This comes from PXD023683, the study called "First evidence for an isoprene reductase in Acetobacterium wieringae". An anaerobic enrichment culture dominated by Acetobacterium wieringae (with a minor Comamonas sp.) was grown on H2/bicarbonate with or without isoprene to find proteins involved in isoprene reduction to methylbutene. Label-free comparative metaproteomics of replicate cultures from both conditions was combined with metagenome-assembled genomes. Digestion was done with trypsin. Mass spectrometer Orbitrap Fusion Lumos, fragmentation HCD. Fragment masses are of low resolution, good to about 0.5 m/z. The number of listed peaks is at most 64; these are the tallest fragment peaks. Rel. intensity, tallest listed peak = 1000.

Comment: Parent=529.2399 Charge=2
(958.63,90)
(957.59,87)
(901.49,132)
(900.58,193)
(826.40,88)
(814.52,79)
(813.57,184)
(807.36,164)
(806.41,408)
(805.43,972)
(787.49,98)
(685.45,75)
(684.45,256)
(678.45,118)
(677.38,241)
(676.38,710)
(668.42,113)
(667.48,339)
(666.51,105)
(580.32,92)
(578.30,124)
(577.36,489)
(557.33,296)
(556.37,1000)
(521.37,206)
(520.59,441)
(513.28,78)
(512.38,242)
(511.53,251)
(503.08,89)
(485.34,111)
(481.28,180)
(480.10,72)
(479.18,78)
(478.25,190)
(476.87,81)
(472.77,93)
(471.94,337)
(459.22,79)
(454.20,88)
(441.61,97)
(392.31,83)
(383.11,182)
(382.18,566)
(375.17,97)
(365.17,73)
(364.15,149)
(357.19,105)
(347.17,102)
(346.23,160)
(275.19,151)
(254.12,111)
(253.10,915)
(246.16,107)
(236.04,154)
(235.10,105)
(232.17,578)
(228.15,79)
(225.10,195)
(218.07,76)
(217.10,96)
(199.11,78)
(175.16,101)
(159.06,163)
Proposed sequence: DHEVVMDGR (confidence 99%)
Elemental formula: C42H68N14O16S
Share of listed intensity explained: 53%
Cleavages seen: 8 of 8
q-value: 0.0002
Order not shown by the fragments: none
Peaks accounted for:
175.16,y1
225.10,a2
232.17,y2
235.10,b2-H2O
253.10,b2
347.17,y3
364.15,b3-H2O
382.18,b3
383.11,b3 13C
471.94,y8 2+
478.25,y4
479.18,y4 13C
481.28,b4
520.59,precursor-H2O 2+
577.36,y5
578.30,y5 13C
580.32,b5
676.38,y6
677.38,y6 13C
805.43,y7
806.41,y7 13C
826.40,b7